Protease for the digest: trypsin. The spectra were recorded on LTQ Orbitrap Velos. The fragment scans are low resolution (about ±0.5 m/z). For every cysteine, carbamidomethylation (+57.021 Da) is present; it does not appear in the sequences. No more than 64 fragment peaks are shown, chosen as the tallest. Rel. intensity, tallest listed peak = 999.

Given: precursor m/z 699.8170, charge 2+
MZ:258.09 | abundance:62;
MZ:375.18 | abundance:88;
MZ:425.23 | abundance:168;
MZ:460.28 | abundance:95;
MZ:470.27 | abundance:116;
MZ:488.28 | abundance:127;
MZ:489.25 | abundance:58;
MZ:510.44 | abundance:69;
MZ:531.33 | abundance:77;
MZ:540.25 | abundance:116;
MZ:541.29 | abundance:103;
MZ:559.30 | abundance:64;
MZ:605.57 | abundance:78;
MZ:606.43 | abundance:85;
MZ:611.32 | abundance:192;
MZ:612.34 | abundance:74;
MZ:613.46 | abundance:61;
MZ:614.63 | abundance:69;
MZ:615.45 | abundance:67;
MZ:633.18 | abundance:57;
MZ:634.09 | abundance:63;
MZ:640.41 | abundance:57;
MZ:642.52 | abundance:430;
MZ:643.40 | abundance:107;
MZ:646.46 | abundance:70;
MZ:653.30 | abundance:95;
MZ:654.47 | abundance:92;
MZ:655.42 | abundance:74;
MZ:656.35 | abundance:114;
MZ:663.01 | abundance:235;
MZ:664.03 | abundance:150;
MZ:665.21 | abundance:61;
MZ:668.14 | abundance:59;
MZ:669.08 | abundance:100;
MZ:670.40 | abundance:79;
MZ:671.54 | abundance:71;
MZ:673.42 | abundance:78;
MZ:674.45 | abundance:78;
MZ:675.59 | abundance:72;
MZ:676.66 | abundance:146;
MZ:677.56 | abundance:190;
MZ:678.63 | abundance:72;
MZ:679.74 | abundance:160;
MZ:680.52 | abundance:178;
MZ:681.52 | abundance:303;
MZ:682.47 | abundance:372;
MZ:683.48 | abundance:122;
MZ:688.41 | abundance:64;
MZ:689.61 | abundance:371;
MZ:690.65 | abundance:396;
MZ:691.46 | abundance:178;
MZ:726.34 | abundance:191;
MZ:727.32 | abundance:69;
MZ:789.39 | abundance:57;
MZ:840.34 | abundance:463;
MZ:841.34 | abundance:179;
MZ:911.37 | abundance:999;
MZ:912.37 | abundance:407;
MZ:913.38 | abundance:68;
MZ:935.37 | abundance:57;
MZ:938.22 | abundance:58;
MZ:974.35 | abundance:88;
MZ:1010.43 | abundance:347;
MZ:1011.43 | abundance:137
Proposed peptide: IGSMVANDADSYR
Assignment confidence: 99%
Other contenders: none
Modified residues: none | Molecular formula: C57H91N17O22S | Intensity explained: 48% | Order taken from the database: I1-S3, S11-R13
Peak labels:
425.23 → y3 +SYR
540.25 → y4 +D
611.32 → y5 +A
726.34 → y6 +D
840.34 → y7 +N
911.37 → y8 +A
1010.43 → y9 +V
258.09 → b3 +IGS
488.28 → b5 +MV
559.30 → b6 +A
673.42 → b7 +N
974.35 → b10 +DAD
470.27 → b5-H2O
656.35 → b7-NH3
460.28 → a5
531.33 → a6
690.65 → precursor-H2O²⁺
612.34 → y5 M+1
727.32 → y6 M+1
841.34 → y7 M+1
912.37 → y8 M+1
1011.43 → y9 M+1